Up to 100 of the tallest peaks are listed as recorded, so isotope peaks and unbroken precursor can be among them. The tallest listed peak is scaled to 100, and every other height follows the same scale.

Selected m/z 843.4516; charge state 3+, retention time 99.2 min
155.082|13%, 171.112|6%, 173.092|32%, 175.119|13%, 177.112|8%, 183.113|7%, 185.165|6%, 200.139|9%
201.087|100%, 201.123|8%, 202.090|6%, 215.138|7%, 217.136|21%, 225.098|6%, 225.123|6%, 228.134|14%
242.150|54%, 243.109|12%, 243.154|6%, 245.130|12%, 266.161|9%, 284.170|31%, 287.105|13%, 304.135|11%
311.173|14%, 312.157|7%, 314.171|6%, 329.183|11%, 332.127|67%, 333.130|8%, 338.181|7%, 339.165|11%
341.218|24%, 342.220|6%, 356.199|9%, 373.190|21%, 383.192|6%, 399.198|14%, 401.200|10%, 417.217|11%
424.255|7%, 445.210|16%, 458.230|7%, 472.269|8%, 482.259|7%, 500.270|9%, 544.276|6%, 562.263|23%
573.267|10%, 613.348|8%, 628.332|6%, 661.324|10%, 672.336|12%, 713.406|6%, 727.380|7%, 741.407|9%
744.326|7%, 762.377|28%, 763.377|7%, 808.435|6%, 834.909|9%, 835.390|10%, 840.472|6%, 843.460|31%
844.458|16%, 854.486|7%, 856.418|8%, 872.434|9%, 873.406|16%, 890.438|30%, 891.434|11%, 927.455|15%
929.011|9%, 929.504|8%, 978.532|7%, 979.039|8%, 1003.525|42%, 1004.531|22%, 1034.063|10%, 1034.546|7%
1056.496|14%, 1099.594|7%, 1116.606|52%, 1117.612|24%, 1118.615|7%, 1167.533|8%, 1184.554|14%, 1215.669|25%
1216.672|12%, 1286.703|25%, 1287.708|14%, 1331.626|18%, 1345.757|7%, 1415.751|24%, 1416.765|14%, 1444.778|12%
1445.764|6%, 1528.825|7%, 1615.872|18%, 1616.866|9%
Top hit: AEMLQVLQSLEAVLIQTVYDHK
Estimated confidence: secure, 99%
Formula: C113H186N28O35S
Theoretical neutral mass: 2527.3356 Da
Precursor error: -1.0 ppm
Cleavages seen: 18 of 21
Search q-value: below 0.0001
From protein: Basement membrane-specific heparan sulfate proteoglycan core protein (HSPG2, A0AAA9TDR0)
Position in protein: 681-702
Organism: Bos taurus
Neutral mass: 2527.333 Da
Order taken from the database: A1-E2, L7-Q8, H21-K22
Fragment ions: 171.112: int. AV, 173.092: a_2, 183.113: int. SL-H2O, 200.139: int. QV-CO, 201.087: b_2, 201.123: int. SL, 202.090: b_2 isotope, 217.136: int. ML-CO, 228.134: int. QV, 242.150: int. LQ, 243.154: int. LQ isotope, 245.130: int. ML, 266.161: y_2-H2O, 284.170: y_2, 304.135: a_3, 311.173: int. LQS-H2O, 314.171: int. LEA, 329.183: int. LQS, 332.127: b_3, 333.130: b_3 isotope, 341.218: int. LQV, 342.220: int. LQV isotope, 373.190: int. MLQ, 399.198: y_3, 401.200: int. SLEA, 417.217: a_4, 445.210: b_4, 562.263: y_4, 573.267: b_5, 661.324: y_5, 672.336: b_6, 762.377: y_6, 763.377: y_6 isotope, 808.435: y_14++, 872.434: y_7-H2O, 873.406: y_7-NH3, 890.438: y_7, 891.434: y_7 isotope, 929.011: y_16++, 978.532: y_17++, 979.039: y_17++ isotope, 1003.525: y_8, 1004.531: y_8 isotope, 1034.063: y_18-NH3++, 1099.594: y_9-NH3, 1116.606: y_9, 1117.612: y_9 isotope, 1118.615: y_9 2nd isotope, 1215.669: y_10, 1216.672: y_10 isotope, 1286.703: y_11, 1287.708: y_11 isotope, 1415.751: y_12, 1416.765: y_12 isotope, 1528.825: y_13, 1615.872: y_14, 1616.866: y_14 isotope

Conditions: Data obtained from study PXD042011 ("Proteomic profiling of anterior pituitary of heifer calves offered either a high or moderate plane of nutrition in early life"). The specimen is from Bos taurus. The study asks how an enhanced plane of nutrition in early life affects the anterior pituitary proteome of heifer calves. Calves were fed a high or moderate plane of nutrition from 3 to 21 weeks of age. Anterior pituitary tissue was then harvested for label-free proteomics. Conditions of this sample: material: anterior pituitary; time: 21 weeks of age. The digesting enzyme was trypsin. The spectra come from Q Exactive HF, and fragmentation was by HCD.